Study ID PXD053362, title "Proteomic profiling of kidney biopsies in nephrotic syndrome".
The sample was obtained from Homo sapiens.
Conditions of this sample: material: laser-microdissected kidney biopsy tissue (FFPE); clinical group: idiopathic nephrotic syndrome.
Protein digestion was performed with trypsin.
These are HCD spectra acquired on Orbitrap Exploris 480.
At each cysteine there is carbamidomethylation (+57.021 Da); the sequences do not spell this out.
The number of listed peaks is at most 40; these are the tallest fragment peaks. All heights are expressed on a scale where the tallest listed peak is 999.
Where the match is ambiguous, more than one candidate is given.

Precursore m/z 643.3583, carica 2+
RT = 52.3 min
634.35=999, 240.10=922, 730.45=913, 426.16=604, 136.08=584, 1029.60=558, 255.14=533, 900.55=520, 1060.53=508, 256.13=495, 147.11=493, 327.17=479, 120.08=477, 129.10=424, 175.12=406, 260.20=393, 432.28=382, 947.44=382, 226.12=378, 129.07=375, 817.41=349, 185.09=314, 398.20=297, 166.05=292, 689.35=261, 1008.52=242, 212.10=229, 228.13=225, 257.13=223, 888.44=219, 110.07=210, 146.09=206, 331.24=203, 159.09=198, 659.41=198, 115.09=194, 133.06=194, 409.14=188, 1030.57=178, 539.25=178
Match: QQEGIANITALK, probability 0.99
PTMs: none | Molecular formula: C55H96N16O19 | Mass error: -1.3 ppm | Share of listed intensity explained: 48% | Precursor neutral mass: 1284.702 Da
Explained peaks:
129.10,y1-H2O
147.11,y1
228.13,int NI
240.10,b2-NH3
257.13,b2
260.20,y2
331.24,y3
426.16,b4-NH3
432.28,y4
539.25,b5-NH3
634.35,p-H2O 2+
659.41,y6
730.45,y7
900.55,y9
1008.52,b10-H2O
1029.60,y10